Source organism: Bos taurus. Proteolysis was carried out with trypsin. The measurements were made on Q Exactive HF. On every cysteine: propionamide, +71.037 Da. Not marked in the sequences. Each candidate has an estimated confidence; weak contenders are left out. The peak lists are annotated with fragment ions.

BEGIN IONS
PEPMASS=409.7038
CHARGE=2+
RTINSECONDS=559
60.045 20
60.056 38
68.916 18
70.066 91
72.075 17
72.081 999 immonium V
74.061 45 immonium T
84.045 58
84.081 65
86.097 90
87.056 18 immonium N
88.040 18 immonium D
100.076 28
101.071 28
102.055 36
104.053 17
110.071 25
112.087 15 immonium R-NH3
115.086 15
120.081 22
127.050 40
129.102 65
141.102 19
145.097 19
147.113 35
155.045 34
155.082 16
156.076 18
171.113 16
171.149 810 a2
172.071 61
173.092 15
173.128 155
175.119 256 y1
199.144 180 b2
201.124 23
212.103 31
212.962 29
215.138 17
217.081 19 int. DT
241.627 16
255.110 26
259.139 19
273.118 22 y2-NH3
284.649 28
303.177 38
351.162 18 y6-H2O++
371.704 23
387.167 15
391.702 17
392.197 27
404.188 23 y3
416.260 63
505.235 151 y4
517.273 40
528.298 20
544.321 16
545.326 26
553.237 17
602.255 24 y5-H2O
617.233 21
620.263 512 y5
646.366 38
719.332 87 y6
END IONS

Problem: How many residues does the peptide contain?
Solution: Residue count: 7.

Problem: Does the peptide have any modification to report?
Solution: No.

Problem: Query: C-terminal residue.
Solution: It is arginine (R).

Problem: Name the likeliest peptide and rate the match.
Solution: {"VVDTNDR": 0.99}

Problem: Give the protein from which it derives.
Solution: Monofunctional C1-tetrahydrofolate synthase, mitochondrial (MTHFD1L, Q0VCR7), residues 573 to 579.